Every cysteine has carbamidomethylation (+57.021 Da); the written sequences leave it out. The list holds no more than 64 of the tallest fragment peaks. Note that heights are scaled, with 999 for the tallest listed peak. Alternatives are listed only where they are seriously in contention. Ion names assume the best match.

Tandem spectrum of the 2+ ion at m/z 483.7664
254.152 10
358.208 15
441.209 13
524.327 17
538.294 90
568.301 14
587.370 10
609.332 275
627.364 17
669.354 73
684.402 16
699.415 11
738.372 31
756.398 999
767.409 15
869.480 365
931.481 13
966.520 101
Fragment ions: 756.40 -> y6, 869.48 -> y7, 609.33 -> y5, 538.29 -> y4, 358.21 -> b3
Assignment: PLFASYLR
Confidence: firm
Monoisotopic mass: 965.5335 Da | Explained intensity: 84% | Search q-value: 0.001 | From protein: t-SNARE affecting a late Golgi compartment protein 1 (PDIGIT_LOCUS2761, A0A9W4XF95) | Organism: Periconia digitata | Order not fixed by the main ion series: S5-R8

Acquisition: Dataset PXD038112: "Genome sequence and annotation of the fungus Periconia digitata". The sample under study is from Periconia digitata. Experimental condition: strain: Y3 (CNCM I-4278); material: mycelium. Proteins were proteolysed with trypsin. Instrument of acquisition: timsTOF Pro.